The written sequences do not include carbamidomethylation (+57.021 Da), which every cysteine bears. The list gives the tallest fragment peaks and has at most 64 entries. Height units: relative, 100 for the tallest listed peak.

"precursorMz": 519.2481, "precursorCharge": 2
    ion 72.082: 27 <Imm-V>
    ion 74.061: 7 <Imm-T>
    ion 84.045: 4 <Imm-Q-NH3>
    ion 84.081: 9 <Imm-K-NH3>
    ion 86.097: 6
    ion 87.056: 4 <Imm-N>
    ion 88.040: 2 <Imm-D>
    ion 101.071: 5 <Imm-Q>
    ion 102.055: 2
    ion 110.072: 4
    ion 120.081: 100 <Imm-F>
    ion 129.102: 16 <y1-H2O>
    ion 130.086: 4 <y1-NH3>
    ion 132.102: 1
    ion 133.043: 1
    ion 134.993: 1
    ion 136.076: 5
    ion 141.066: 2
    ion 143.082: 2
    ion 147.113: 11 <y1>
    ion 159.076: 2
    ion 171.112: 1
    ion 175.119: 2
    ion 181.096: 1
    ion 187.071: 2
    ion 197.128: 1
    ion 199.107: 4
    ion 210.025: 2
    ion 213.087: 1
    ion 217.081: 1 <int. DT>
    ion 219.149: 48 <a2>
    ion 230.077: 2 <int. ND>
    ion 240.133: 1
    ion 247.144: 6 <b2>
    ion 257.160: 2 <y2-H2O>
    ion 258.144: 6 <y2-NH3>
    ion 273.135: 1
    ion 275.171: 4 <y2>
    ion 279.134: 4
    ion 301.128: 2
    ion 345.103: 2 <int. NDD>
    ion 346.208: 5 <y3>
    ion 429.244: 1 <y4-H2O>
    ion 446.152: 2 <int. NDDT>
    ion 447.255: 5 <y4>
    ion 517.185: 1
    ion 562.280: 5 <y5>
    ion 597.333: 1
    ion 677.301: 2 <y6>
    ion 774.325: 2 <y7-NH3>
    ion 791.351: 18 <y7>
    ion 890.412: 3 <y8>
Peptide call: FVNDDTAQK
Certainty: almost certain
Formula: C44H68N12O17
Precursor mass error: -0.9 ppm
Matched intensity: 85%
Organism: Danio rerio
Precursor neutral mass: 1036.482 Da
Order not shown by the fragments: none

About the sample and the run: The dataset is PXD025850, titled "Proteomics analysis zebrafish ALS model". The origin of the sample is Danio rerio. Larvae lysed, TCA/acetone precipitation, urea, DTT reduction, iodoacetamide alkylation, trypsin digestion, C18 ZipTip cleanup; Easy-nLC II nanoLC on C18 column coupled to Q Exactive, data-dependent top17, 140 min gradient. Recorded for this sample: material: whole larvae; time: 6 days post fertilization. Digest: trypsin. Tandem mass spectra were obtained on Q Exactive.